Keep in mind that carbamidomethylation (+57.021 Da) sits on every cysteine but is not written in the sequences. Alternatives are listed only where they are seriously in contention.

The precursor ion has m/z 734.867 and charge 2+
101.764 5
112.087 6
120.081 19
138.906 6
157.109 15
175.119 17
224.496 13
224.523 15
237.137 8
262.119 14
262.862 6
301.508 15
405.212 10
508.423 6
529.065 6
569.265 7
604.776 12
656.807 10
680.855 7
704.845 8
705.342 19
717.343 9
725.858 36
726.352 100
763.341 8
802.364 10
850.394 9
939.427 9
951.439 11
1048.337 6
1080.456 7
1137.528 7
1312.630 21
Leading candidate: RPYLHSVGHCSR 90%
Mods: only the fixed ones | Molecular formula: C62H97N23O17S | Intensity explained: 51% | Backbone bonds with an ion: 4 of 11 | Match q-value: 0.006
Peak assignments:
175.119  y1
802.364  y7
939.427  y8
1312.630  y11
656.807  y11++
157.109  y1-H2O
237.137  b2-NH3
725.858  precursor-H2O++
726.352  precursor-NH3++
112.087  Imm-R-NH3

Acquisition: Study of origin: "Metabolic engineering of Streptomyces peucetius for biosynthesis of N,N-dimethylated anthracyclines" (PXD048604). Taxon: Streptomyces peucetius subsp. caesius. Enzyme: trypsin. Precursors were fragmented using HCD; instrument: Q Exactive HF.